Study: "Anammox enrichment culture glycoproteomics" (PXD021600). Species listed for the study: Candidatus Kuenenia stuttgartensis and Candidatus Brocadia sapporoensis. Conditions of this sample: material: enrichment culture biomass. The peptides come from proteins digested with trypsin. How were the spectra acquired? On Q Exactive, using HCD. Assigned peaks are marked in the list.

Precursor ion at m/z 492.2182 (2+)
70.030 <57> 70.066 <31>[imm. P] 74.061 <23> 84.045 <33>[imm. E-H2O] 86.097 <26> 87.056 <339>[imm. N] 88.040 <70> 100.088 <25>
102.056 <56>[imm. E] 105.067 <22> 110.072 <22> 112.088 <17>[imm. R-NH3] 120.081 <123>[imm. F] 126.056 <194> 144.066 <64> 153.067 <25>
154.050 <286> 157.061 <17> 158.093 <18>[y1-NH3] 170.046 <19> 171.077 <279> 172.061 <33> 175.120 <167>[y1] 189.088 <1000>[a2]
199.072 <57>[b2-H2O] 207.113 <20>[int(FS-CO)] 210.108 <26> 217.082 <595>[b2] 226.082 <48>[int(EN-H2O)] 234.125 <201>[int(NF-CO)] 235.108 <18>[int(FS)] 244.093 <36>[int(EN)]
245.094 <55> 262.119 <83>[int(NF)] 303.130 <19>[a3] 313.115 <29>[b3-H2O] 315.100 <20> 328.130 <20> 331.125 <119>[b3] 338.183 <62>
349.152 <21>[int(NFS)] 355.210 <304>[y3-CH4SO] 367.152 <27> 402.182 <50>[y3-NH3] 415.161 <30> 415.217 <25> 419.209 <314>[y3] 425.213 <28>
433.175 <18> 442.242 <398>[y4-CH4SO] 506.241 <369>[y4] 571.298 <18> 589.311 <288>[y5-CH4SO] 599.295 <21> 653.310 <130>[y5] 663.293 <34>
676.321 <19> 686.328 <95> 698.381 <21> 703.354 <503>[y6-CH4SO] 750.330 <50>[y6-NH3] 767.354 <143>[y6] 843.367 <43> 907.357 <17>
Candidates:
- SENFSPM(+15.99)R - high
Modified residues: oxidation on M7; Chemical formula: C40H62N12O15S; Precursor error: +4.1 ppm; Share of listed intensity explained: 76%; Bonds covered: 5 of 7; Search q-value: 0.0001; Order not shown by the fragments: S1-E2, P6-M7